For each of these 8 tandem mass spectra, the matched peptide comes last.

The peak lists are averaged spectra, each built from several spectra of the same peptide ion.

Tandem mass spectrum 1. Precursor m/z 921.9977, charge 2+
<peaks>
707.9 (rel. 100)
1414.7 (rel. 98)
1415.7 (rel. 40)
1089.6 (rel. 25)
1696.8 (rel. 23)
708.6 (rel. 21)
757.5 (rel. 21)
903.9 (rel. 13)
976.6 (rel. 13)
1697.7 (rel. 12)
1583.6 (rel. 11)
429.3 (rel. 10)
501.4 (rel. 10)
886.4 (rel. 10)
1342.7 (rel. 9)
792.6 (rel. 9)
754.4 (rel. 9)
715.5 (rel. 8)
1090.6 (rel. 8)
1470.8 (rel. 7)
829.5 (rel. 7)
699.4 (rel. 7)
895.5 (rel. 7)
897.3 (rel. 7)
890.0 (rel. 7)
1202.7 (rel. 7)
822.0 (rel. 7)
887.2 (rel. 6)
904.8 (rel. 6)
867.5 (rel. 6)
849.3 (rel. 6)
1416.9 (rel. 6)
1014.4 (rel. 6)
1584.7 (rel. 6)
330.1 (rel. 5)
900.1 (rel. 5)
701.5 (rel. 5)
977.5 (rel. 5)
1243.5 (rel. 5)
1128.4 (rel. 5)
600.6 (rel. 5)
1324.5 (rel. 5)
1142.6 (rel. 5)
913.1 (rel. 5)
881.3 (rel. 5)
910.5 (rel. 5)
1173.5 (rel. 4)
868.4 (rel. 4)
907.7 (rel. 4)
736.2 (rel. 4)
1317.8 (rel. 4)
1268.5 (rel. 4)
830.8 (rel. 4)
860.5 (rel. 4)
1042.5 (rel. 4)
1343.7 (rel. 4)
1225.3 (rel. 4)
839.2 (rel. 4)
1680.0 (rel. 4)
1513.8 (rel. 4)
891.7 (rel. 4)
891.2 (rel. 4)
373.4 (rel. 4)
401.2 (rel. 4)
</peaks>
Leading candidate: AEEVPDILM(+15.99)QTVQILK
How sure: firm, 99%
Mods: oxidation on M9; Matched intensity: 74%; Bonds covered: 15 of 15; From protein: Anthranilate phosphoribosyltransferase (trp4, O60122); Protein's organism: Schizosaccharomyces pombe
Assignments: [(330.1, "b3"), (373.4, "y3"), (401.2, "a4"), (429.3, "b4"), (501.4, "y4"), (600.6, "y5"), (701.5, "y6"), (707.9, "y12^2"), (754.4, "b7"), (757.5, "y13^2"), (822.0, "y14^2"), (829.5, "y7"), (867.5, "b8"), (886.4, "y15^2"), (913.1, "prec-18^2"), (976.6, "y8"), (977.5, "y8 isotope"), (1014.4, "b9"), (1089.6, "y9"), (1090.6, "y9 isotope"), (1142.6, "b10"), (1202.7, "y10"), (1243.5, "b11"), (1317.8, "y11"), (1342.7, "b12"), (1343.7, "b12 isotope"), (1414.7, "y12"), (1415.7, "y12 isotope"), (1470.8, "b13"), (1513.8, "y13"), (1583.6, "b14"), (1584.7, "b14 isotope"), (1680.0, "b15-17"), (1696.8, "b15"), (1697.7, "b15 isotope")]

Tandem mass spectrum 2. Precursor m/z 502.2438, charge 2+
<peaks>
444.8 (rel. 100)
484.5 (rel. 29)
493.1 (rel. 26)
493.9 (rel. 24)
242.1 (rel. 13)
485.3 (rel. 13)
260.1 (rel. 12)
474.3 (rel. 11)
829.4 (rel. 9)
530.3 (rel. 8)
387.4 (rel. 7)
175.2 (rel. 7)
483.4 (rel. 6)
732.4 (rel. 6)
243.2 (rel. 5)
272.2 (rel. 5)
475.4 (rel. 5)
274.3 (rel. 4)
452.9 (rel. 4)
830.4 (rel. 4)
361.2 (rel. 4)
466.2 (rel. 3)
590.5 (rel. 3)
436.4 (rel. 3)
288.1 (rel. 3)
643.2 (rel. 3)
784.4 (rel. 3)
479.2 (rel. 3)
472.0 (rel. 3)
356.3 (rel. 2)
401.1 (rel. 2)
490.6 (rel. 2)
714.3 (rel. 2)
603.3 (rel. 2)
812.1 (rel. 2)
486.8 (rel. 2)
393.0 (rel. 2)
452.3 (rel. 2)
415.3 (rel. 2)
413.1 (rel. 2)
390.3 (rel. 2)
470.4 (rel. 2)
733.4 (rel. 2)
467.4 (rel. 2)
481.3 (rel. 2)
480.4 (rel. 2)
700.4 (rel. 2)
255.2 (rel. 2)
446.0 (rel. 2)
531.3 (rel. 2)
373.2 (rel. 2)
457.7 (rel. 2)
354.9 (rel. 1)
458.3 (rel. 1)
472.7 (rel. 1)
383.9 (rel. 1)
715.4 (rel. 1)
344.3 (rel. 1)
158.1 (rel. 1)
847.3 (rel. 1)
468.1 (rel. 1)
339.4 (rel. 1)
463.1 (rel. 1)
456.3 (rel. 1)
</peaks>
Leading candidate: DREEIGER
How sure: firm, 99%
Mods: none; Matched intensity: 51%; Bonds covered: 6 of 7; From protein: ATP-dependent helicase fft2 (fft2, O74842); Protein's organism: Schizosaccharomyces pombe
Assignments: [(175.2, "y1"), (272.2, "b2"), (361.2, "y3"), (401.1, "b3"), (444.8, "y7^2"), (474.3, "y4"), (475.4, "y4 isotope"), (493.1, "prec-18^2"), (530.3, "b4"), (531.3, "b4 isotope"), (603.3, "y5"), (643.2, "b5"), (714.3, "y6-18"), (732.4, "y6"), (733.4, "y6 isotope"), (829.4, "b7"), (830.4, "b7 isotope")]

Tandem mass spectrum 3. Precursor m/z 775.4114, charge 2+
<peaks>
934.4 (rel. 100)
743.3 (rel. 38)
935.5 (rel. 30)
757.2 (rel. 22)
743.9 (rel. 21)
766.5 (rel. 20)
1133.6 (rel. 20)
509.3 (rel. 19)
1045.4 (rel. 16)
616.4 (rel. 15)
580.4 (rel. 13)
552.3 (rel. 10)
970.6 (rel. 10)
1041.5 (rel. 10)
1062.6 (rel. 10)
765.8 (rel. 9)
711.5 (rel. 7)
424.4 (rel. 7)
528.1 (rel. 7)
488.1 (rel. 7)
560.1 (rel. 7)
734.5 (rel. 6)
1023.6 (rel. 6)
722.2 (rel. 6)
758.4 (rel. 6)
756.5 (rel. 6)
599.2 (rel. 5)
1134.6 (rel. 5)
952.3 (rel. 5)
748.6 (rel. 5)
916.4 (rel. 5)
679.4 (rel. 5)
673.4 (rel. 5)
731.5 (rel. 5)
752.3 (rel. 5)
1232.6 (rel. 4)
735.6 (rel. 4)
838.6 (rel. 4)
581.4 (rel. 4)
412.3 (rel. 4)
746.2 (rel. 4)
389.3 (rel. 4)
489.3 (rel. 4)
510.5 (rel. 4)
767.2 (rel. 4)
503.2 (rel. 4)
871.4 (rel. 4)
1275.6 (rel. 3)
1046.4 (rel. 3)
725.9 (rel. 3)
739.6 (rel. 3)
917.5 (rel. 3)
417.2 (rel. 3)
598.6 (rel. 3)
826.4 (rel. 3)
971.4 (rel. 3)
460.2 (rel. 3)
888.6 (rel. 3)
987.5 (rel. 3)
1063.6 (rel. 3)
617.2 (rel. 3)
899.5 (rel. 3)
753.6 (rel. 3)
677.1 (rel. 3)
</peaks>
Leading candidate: GM(+15.99)IVAQPGTVAPHQK
How sure: firm, 99%
Mods: oxidation on M2; Matched intensity: 54%; Bonds covered: 9 of 14; From protein: Elongation factor Tu, mitochondrial (tuf1, Q9Y700); Protein's organism: Schizosaccharomyces pombe
Assignments: [(389.3, "a4"), (412.3, "y3"), (417.2, "b4"), (460.2, "a5"), (509.3, "y4"), (580.4, "y5"), (581.4, "y5 isotope"), (599.2, "b6-17"), (616.4, "b6"), (679.4, "y6"), (752.3, "b8-18"), (766.5, "prec-18^2"), (871.4, "b9"), (934.4, "y9"), (935.5, "y9 isotope"), (970.6, "b10"), (971.4, "b10 isotope"), (1023.6, "b11-18"), (1041.5, "b11"), (1062.6, "y10"), (1063.6, "y10 isotope"), (1133.6, "y11"), (1134.6, "y11 isotope"), (1232.6, "y12"), (1275.6, "b13")]

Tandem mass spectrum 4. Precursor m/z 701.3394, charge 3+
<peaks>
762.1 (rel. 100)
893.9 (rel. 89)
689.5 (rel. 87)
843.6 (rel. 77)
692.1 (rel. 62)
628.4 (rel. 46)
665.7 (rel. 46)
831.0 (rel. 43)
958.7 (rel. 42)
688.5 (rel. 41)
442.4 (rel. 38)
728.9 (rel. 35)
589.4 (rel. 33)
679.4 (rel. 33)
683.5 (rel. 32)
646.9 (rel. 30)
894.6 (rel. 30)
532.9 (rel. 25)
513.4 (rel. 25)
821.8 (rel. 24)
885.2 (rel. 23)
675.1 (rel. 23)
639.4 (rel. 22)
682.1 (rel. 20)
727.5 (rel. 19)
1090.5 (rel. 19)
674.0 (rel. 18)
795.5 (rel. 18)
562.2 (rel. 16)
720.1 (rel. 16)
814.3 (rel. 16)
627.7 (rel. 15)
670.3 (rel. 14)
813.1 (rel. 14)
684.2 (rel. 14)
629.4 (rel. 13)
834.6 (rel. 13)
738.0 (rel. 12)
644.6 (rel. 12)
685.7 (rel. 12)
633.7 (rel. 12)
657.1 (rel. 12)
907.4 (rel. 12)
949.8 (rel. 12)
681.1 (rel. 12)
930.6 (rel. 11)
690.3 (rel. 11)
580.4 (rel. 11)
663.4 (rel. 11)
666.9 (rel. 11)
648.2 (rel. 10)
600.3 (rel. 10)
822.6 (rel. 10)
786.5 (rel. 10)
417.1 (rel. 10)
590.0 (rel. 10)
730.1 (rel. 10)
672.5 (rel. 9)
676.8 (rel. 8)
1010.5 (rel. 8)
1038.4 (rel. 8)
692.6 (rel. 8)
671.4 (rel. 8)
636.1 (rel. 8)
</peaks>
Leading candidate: DAETYTEDIHLSVDAPLGR
How sure: firm, 99%
Mods: none; Matched intensity: 48%; Bonds covered: 11 of 18; From protein: Ceramide-binding protein svf1 (svf1, Q09885); Protein's organism: Schizosaccharomyces pombe
Assignments: [(417.1, "b4"), (442.4, "y4"), (513.4, "y5"), (532.9, "y10^2"), (562.2, "b5-18"), (580.4, "b5 or y11-18^2"), (589.4, "y11^2"), (628.4, "y6"), (629.4, "y6 isotope"), (636.1, "b11-18^2"), (646.9, "y12^2"), (663.4, "b6-18 or y18^3"), (688.5, "b12^2"), (727.5, "y7"), (738.0, "b13^2"), (762.1, "y14^2"), (795.5, "b14^2"), (831.0, "b15^2"), (843.6, "y15^2"), (893.9, "y16^2"), (907.4, "b8-18"), (958.7, "y17^2"), (1038.4, "b9")]

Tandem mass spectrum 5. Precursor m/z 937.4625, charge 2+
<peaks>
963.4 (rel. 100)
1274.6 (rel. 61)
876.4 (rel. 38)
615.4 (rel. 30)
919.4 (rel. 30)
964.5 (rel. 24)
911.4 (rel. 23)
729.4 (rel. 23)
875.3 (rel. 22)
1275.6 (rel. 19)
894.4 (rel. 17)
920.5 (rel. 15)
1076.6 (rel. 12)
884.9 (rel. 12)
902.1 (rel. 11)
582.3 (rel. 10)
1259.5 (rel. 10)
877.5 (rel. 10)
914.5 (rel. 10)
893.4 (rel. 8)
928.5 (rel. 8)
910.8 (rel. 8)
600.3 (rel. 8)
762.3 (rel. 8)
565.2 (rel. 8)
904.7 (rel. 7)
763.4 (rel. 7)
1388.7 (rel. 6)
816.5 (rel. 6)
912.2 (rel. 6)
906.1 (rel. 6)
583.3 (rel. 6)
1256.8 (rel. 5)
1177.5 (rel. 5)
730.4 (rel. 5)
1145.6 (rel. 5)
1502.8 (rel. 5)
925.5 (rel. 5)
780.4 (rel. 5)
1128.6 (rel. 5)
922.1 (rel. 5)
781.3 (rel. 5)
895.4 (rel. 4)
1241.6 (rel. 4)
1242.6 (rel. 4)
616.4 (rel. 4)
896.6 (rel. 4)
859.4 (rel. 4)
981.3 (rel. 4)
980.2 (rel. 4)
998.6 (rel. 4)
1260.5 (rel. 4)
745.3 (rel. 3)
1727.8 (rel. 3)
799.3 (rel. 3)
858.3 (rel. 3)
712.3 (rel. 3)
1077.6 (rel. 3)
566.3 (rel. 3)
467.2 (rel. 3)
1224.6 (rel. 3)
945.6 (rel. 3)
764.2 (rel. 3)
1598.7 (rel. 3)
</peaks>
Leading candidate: ELENNPTLSFNPELEK
How sure: firm, 99%
Mods: none; Matched intensity: 69%; Bonds covered: 11 of 15; From protein: Uncharacterized protein C3G9.05 (SPAC3G9.05, O42869); Protein's organism: Schizosaccharomyces pombe
Assignments: [(582.3, "b5-18"), (600.3, "b5"), (615.4, "y5"), (616.4, "y5 isotope"), (712.3, "y6-17"), (729.4, "y6"), (730.4, "y6 isotope"), (780.4, "b7-18"), (816.5, "y14^2"), (858.3, "y7-18"), (859.4, "y7-17"), (876.4, "y7"), (877.5, "y7 isotope"), (893.4, "b8-18"), (894.4, "b8-17"), (895.4, "b8-17 isotope"), (911.4, "b8"), (928.5, "prec-18^2"), (963.4, "y8"), (964.5, "y8 isotope"), (1076.6, "y9"), (1077.6, "y9 isotope"), (1128.6, "b10-17"), (1145.6, "b10"), (1177.5, "y10"), (1241.6, "b11-18"), (1259.5, "b11"), (1260.5, "b11 isotope"), (1274.6, "y11"), (1275.6, "y11 isotope"), (1388.7, "y12"), (1502.8, "y13"), (1598.7, "b14")]

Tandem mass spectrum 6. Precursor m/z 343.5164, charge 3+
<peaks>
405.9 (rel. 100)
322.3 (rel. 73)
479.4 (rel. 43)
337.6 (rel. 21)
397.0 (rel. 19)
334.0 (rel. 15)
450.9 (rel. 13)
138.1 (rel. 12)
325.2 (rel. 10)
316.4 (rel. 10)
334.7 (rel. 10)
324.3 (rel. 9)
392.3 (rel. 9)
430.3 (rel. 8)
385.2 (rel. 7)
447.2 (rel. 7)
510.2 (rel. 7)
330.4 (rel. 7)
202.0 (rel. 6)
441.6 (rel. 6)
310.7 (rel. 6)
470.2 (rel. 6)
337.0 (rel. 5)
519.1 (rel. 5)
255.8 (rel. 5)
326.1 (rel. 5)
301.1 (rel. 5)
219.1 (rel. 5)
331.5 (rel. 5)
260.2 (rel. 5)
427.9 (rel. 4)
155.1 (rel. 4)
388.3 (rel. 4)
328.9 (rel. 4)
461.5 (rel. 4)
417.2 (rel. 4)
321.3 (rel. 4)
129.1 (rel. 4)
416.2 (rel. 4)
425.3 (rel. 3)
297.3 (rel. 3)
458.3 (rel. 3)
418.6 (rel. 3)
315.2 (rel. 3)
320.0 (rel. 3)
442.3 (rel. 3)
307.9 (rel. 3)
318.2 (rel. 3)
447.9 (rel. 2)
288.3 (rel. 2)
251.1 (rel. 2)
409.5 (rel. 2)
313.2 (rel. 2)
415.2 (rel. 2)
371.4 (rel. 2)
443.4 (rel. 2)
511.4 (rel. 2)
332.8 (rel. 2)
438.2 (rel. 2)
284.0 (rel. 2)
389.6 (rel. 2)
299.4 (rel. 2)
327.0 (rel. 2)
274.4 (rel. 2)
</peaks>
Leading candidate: AM(+15.99)YHLHLK
How sure: firm, 99%
Mods: oxidation on M2; Matched intensity: 40%; Bonds covered: 5 of 7; From protein: Eukaryotic translation initiation factor 3 subunit F (eif3f, O43060); Protein's organism: Schizosaccharomyces pombe
Assignments: [(316.4, "b5^2"), (324.3, "y5^2"), (337.6, "prec-18^3"), (397.0, "y3"), (405.9, "y6^2"), (479.4, "y7^2"), (510.2, "y4"), (511.4, "y4 isotope"), (519.1, "b4")]

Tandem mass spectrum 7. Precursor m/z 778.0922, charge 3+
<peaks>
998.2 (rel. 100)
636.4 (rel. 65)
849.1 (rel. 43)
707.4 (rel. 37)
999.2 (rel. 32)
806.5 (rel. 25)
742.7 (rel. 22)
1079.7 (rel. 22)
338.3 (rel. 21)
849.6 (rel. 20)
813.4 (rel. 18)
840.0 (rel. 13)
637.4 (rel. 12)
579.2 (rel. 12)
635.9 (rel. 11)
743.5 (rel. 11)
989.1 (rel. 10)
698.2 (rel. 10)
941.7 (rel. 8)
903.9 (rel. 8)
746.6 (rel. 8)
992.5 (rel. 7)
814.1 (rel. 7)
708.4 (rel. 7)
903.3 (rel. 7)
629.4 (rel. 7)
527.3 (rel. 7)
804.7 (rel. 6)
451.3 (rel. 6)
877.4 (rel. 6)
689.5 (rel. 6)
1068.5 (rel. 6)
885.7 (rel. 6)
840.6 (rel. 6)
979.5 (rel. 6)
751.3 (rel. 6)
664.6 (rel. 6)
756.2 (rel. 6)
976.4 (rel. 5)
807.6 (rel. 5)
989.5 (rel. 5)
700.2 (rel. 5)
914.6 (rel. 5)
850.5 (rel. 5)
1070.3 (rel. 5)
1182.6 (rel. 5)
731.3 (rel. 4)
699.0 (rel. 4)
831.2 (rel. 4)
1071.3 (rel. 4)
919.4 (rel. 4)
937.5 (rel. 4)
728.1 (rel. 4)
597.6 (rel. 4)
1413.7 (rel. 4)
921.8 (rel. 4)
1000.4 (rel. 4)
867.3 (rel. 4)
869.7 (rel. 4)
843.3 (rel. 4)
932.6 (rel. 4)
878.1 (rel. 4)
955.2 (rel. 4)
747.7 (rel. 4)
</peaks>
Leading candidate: ATAIGIQQTLANSSGIVAGQIYR
How sure: firm, 99%
Mods: none; Matched intensity: 56%; Bonds covered: 11 of 22; From protein: Uncharacterized transporter C11D3.18C (SPAC11D3.18c, Q10097); Protein's organism: Schizosaccharomyces pombe
Assignments: [(338.3, "y2"), (451.3, "y3"), (527.3, "b6"), (579.2, "y4"), (636.4, "y5"), (689.5, "y6-18"), (707.4, "y6"), (708.4, "y6 isotope"), (806.5, "y7"), (807.6, "y7 isotope"), (813.4, "b17^2"), (849.1, "b18^2"), (903.9, "y17^2"), (941.7, "b20^2"), (998.2, "b21^2"), (1068.5, "b11"), (1079.7, "b22^2"), (1182.6, "b12"), (1413.7, "b15")]

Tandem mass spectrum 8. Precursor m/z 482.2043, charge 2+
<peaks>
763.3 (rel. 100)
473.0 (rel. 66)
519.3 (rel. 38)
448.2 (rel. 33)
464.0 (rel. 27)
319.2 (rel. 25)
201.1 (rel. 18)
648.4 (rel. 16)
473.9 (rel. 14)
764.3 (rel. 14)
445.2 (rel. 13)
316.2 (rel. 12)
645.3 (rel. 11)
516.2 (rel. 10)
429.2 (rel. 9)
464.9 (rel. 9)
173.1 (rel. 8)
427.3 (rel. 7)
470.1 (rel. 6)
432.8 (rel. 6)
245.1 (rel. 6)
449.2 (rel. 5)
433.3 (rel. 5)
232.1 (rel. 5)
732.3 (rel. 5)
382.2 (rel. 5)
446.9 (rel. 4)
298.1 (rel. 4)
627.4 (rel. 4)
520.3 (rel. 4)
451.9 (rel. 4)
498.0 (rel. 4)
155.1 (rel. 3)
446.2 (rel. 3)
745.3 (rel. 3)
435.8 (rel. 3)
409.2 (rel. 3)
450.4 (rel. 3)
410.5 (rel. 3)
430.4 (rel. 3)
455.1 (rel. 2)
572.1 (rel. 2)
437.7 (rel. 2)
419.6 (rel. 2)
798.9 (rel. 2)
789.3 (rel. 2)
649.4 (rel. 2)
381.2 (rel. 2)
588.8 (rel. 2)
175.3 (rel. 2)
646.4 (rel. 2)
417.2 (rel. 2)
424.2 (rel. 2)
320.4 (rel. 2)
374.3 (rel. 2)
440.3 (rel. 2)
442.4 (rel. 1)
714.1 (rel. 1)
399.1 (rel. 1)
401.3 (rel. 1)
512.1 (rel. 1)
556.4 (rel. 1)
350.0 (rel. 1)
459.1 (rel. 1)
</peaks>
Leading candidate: AEDEAESGR
How sure: firm, 99%
Mods: none; Matched intensity: 72%; Bonds covered: 7 of 8; From protein: Probable heat shock protein ssa2 (ssa2, O59855); Protein's organism: Schizosaccharomyces pombe
Assignments: [(173.1, "a2"), (201.1, "b2"), (232.1, "y2"), (298.1, "b3-18"), (316.2, "b3"), (319.2, "y3"), (382.2, "y7^2"), (445.2, "b4"), (446.2, "b4 isotope"), (448.2, "y4"), (449.2, "y4 isotope"), (473.0, "prec-18^2"), (516.2, "b5"), (519.3, "y5"), (520.3, "y5 isotope"), (645.3, "b6"), (646.4, "b6 isotope"), (648.4, "y6"), (649.4, "y6 isotope"), (732.3, "b7"), (745.3, "y7-18"), (763.3, "y7"), (764.3, "y7 isotope"), (789.3, "b8")]

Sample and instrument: Organism(s): Schizosaccharomyces pombe. Fragment ions were generated by CID. Fragment m/z values are accurate only to about 0.5.